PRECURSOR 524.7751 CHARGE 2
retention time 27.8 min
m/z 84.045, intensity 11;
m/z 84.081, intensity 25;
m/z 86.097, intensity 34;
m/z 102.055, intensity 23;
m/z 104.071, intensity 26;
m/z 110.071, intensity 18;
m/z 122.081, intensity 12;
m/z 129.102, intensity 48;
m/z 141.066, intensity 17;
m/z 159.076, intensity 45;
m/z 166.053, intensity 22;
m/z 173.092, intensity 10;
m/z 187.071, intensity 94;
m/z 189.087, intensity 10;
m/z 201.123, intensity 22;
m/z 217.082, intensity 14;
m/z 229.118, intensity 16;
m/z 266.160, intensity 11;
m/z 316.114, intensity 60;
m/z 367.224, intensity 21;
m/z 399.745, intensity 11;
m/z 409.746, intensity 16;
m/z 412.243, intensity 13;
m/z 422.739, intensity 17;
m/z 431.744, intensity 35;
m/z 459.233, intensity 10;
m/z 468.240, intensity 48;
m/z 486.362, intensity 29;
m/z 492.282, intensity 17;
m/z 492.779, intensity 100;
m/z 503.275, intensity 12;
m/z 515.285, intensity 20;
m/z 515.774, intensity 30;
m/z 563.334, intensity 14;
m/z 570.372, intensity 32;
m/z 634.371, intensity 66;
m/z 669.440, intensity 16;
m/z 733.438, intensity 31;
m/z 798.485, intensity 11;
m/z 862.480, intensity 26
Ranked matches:
1. GEEVAM[+15.9949]RKL (99%)
PTMs: oxidation on M6; Elemental formula: C43H77N13O15S; Explained intensity: 70%; Protein match: Prelamin-A/C (LMNA, P02545); Protein positions: 535-543; Protein's organism: Homo sapiens; Order not fixed by the main ion series: G1-E2, M6-K8
Assignments: imm(E-H2O) at 84.045, imm(K-NH3) at 84.081, imm(L/I) at 86.097, imm(E) at 102.055, a2 at 159.076, b2 at 187.071, internal EV-CO at 201.123, internal EV at 229.118, b3 at 316.114, y6^2+ at 367.224, y7-CH4SO^2+ at 399.745, y7-H2O^2+ at 422.739, y7^2+ at 431.744, b8^2+ at 459.233, p-CH4SO^2+ at 492.779, internal AM[+15.9949]RK at 503.275, p-H2O^2+ at 515.774, y4 at 563.334, y5-CH4SO at 570.372, y5 at 634.371, y6-CH4SO at 669.440, y6 at 733.438, y7-CH4SO at 798.485, y7 at 862.480

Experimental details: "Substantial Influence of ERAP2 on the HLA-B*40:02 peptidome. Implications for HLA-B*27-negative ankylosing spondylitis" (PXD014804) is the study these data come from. Species of origin: Homo sapiens. Conditions of this sample: strain: HMy2.C1R transfected with HLA-B*40:02; material: B lymphoblastoid cells; extract: HLA class I-bound peptides (W6/32 immunoaffinity, acid elution). These peptides were analyzed without prior protease digestion. Which instrument and fragmentation? Q Exactive and HCD.